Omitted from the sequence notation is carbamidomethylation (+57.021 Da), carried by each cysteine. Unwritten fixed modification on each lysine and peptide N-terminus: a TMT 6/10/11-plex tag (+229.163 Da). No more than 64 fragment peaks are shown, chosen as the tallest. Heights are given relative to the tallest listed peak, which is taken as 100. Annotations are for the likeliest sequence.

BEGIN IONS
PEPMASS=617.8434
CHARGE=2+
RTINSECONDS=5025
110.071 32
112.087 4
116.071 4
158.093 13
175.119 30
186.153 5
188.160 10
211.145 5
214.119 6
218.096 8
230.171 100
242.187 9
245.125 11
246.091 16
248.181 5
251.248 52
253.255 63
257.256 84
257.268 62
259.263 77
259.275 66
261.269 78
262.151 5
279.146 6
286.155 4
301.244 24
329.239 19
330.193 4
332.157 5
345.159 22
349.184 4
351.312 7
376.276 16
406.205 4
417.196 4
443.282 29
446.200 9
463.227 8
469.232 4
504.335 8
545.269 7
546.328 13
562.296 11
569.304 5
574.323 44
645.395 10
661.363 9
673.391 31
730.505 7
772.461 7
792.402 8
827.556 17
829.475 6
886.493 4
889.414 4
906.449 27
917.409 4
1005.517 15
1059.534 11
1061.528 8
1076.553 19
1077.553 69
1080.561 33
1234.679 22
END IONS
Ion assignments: 175.119 is y1 +R | 262.151 is y2 +S | 349.184 is y3 +S | 406.205 is y4 +G | 463.227 is y5 +G | 562.296 is y6 +V | 661.363 is y7 +V | 792.402 is y8 +M | 906.449 is y9 +N | 329.239 is b1 +V | 443.282 is b2 +N | 574.323 is b3 +M | 673.391 is b4 +V | 772.461 is b5 +V | 829.475 is b6 +G | 158.093 is y1-17 | 245.125 is y2-17 | 332.157 is y3-17 | 446.200 is y5-17 | 545.269 is y6-17 | 889.414 is y9-17 | 301.244 is a1 | 546.328 is a3 | 645.395 is a4 | 1234.679 is parent | 214.119 is internal VGG | 345.159 is internal NMV | 112.087 is imm. R-17 | 230.171 is intact tag
Top candidate: VNMVVGGSSR [99%]
Monoisotopic mass: 1233.6702 Da; Precursor error: +1.6 ppm; Intensity explained: 37%; Backbone bonds with an ion: 9 of 9; Source protein: Ragulator complex protein LAMTOR1 (MGAL_10B053715, A0A8B6EZ48); Observed mass: 1233.672 Da; Order not shown by the fragments: none

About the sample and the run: This one is from Mytilus galloprovincialis. The protein sample was treated with trypsin for digestion. Run on LTQ Orbitrap Elite.